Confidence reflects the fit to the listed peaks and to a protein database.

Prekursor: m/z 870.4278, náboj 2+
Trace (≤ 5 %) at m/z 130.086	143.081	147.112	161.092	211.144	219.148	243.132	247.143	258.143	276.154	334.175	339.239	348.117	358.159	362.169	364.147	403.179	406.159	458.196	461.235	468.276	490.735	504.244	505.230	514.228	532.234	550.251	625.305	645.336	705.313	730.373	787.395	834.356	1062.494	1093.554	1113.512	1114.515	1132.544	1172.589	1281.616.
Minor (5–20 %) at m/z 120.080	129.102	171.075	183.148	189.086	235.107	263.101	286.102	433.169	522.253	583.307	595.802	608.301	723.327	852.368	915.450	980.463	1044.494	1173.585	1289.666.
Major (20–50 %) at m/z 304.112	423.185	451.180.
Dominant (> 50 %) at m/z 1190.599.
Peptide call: STDFVPIKEDFGQEK
ID confidence: 99%
Modifications: none
Chemical formula: C78H118N18O27
Precursor error: -0.2 ppm
Matched intensity: 88%
Cleavages seen: 12 of 14
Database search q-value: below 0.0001
Neutral mass: 1738.841 Da
Residues the ladder does not order: S1-T2, G12-Q13
Annotation:
* 147.11 = y1+
* 276.15 = y2+
* 461.24 = y4+
* 608.30 = y5+
* 723.33 = y6+
* 852.37 = y7+
* 980.46 = y8+
* 490.74 = y8++
* 1093.55 = y9+
* 1190.60 = y10+
* 595.80 = y10++
* 1289.67 = y11+
* 645.34 = y11++
* 189.09 = b2+
* 304.11 = b3+
* 451.18 = b4+
* 550.25 = b5+
* 1132.54 = b10+
* 129.10 = y1-H2O+
* 130.09 = y1-NH3+
* 258.14 = y2-H2O+
* 705.31 = y6-H2O+
* 834.36 = y7-H2O+
* 1172.59 = y10-H2O+
* 171.08 = b2-H2O+
* 286.10 = b3-H2O+
* 433.17 = b4-H2O+
* 532.23 = b5-H2O+
* 161.09 = a2+
* 423.19 = a4+
* 522.25 = a5+
* 183.15 = internal PI-CO
* 211.14 = internal PI
* 219.15 = internal FV-CO
* 235.11 = internal DF-CO
* 247.14 = internal FV
* 263.10 = internal DF
* 339.24 = internal PIK
* 362.17 = internal DFV
* 364.15 = internal TDF
* 468.28 = internal PIKE
* 583.31 = internal PIKED
* 730.37 = internal PIKEDF
* 120.08 = imm(F)
* 1173.59 = y10-H2O+ isotope

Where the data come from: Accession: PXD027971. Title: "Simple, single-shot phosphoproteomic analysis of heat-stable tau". The study's record names Macaca mulatta and Rattus norvegicus. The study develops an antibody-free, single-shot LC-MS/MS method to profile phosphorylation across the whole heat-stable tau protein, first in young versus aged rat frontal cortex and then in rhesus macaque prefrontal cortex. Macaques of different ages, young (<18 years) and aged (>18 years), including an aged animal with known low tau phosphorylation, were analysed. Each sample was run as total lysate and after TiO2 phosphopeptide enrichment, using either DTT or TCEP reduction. Digest: trypsin. Instrument used: Q Exactive.